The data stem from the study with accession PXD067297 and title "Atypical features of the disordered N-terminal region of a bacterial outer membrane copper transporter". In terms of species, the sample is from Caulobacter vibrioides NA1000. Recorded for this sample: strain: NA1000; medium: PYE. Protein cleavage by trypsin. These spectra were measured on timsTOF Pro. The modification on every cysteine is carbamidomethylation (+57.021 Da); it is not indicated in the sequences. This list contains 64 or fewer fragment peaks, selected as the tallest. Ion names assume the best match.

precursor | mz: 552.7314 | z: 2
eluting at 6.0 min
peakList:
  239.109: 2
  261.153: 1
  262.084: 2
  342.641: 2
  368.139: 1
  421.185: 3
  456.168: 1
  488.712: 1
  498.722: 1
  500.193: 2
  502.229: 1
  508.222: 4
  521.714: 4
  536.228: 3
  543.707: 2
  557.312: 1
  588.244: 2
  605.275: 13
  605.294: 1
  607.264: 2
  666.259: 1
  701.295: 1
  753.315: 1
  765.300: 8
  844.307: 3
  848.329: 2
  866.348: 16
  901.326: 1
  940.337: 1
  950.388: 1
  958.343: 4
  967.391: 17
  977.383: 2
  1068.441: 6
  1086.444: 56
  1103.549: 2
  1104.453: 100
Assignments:
  1104.453 parent
  967.391 y(9)
  866.348 y(8)
  605.275 y(6)
  765.300 y(7)
  508.222 y(5)
  958.343 b(9)
  421.185 y(4)
  844.307 b(7)
  848.329 y(8)-H2O
  239.109 b(2)
  342.641 b(6) 2+
  588.244 y(6)-NH3
  500.193 b(4)
  950.388 y(9)-NH3
  901.326 b(8)
  940.337 b(9)-H2O
  261.153 y(3)
  666.259 b(6)-H2O
Candidate peptides:
1. HTTCPSCGGK (very strong)
Modified residues: only the fixed ones; Monoisotopic mass: 1103.4488 Da; Explained intensity: 67%; From protein: Leucine--tRNA ligase (leuS, B8GW27); Residues: 483-492; Residues the ladder does not order: none